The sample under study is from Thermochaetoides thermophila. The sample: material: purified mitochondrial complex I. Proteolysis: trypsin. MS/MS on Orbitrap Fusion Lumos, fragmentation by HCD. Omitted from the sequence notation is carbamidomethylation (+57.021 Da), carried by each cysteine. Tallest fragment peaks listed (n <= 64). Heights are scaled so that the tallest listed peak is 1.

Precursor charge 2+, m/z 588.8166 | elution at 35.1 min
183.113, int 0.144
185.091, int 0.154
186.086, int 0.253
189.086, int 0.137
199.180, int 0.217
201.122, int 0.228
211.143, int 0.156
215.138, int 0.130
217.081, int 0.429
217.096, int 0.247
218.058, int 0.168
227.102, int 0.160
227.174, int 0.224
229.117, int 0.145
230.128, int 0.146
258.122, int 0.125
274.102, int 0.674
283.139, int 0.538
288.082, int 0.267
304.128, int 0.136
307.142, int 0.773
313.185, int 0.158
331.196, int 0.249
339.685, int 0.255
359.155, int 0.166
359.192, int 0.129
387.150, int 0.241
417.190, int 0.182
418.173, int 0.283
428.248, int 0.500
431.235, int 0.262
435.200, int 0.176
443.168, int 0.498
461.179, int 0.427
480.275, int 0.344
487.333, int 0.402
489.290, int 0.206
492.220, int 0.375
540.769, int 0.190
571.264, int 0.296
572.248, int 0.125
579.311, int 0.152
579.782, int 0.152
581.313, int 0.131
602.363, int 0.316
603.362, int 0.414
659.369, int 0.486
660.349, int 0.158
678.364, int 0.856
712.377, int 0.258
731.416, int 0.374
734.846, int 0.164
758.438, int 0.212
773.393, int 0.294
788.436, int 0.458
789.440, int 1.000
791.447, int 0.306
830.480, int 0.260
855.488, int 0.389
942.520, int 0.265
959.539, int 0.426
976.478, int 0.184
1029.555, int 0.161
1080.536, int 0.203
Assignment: FSSPVVDANLK
Estimated confidence: high, 90%
Calculated monoisotopic mass: 1175.6186 Da; Bond coverage: 5 of 10; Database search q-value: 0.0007
Fragment ions:
y6 659.369
y7 758.438
y8 855.488
y8^2 428.248
y9 942.520
y10 1029.555
b2-H2O 217.096
b3-H2O 304.128